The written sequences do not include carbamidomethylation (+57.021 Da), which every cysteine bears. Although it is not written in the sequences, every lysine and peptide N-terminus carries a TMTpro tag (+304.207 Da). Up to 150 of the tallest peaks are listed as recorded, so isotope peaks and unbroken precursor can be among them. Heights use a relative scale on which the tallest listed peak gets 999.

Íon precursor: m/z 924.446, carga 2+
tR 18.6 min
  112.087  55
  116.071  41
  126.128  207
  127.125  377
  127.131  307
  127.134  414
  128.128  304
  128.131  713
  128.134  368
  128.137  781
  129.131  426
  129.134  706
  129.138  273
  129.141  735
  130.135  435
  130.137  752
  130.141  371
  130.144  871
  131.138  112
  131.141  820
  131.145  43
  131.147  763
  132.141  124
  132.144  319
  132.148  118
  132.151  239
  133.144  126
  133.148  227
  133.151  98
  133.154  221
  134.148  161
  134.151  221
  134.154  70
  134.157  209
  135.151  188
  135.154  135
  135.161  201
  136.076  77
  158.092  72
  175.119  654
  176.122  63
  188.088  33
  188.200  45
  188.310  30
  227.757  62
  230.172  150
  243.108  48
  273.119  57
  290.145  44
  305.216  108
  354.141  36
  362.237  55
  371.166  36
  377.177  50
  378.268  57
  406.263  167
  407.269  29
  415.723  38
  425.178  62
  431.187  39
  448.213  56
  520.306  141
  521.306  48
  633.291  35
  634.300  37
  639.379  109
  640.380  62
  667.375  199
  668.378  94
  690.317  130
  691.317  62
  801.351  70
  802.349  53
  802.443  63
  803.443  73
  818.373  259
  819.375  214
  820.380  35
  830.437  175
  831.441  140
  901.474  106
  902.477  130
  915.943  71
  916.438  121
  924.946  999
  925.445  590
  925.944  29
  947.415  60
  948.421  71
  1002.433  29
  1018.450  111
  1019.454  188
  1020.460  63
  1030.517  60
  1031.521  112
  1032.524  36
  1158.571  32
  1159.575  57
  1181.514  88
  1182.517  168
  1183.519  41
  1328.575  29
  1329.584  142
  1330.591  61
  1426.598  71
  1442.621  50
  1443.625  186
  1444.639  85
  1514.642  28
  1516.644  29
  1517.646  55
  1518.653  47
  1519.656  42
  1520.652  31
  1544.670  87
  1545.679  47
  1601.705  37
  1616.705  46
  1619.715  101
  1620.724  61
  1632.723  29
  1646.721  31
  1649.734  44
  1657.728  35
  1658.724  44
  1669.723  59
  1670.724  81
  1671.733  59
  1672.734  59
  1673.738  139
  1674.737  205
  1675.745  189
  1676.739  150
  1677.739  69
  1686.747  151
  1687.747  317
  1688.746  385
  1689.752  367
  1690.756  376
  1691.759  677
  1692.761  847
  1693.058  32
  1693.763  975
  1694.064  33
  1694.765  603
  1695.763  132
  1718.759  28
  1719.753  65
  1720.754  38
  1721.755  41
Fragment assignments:
y_1 +R: 175.119
y_2 +D: 290.145
y_3 +S: 377.177
y_4 +A: 448.213
y_6 +GQ: 633.291
y_7 +G: 690.317
y_8 +Q: 818.373
y_9 +E: 947.415
y_10 +A: 1018.450
y_11 +Y: 1181.514
y_12 +F: 1328.575
y_13 +N: 1442.621
b_1 +T: 406.263
b_2 +N: 520.306
b_3 +F: 667.375
b_4 +Y: 830.437
b_5 +A: 901.474
b_6 +E: 1030.517
b_7 +Q: 1158.571
y_1-NH3: 158.092
y_2-NH3: 273.119
y_4-NH3: 431.187
y_8-NH3: 801.351
a_1: 378.268
a_3: 639.379
a_4: 802.443
p-NH3++: 915.943
int(QGG): 243.108
int(QGGQ): 371.166
int(NFY): 425.178
imm R-NH3: 112.087
imm Y: 136.076
cleaved tag: 305.216
tag reporter: 126.128
tag reporter: 127.125
tag reporter: 127.131
tag reporter: 127.134
tag reporter: 128.128
tag reporter: 128.131
tag reporter: 128.134
tag reporter: 128.137
tag reporter: 129.131
tag reporter: 129.134
tag reporter: 129.138
tag reporter: 129.141
tag reporter: 130.135
tag reporter: 130.137
tag reporter: 130.141
tag reporter: 130.144
tag reporter: 131.138
tag reporter: 131.141
tag reporter: 131.145
tag reporter: 131.147
tag reporter: 132.141
tag reporter: 132.144
tag reporter: 132.148
tag reporter: 132.151
tag reporter: 133.144
tag reporter: 133.148
tag reporter: 133.151
tag reporter: 133.154
tag reporter: 134.148
tag reporter: 134.151
tag reporter: 134.154
tag reporter: 134.157
tag reporter: 135.151
tag reporter: 135.154
tag reporter: 135.161
y_1 iso1: 176.122
b_1 iso1: 407.269
b_2 iso1: 521.306
a_3 iso1: 640.380
b_3 iso1: 668.378
y_7 iso1: 691.317
y_8-NH3 iso1: 802.349
y_8 iso1: 819.375
y_8 iso2: 820.380
b_4 iso1: 831.441
p-NH3++ iso1: 916.438
y_9 iso1: 948.421
Plausible peptides:
  TNFYAEQGGQASDR | 99%
Modifications: only the fixed ones
Theoretical neutral mass: 1846.8770 Da
Explained intensity: 62%
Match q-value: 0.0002
Source protein: Alanine--tRNA ligase, mitochondrial (AARS2, Q5JTZ9)
Location: 562-575
Species: Homo sapiens
Precursor neutral mass: 1846.877 Da

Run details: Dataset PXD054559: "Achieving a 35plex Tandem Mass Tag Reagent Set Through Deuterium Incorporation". organism=Homo sapiens. Experimental condition: material: cells. The protein sample was treated with trypsin for digestion. Spectra were acquired by HCD fragmentation.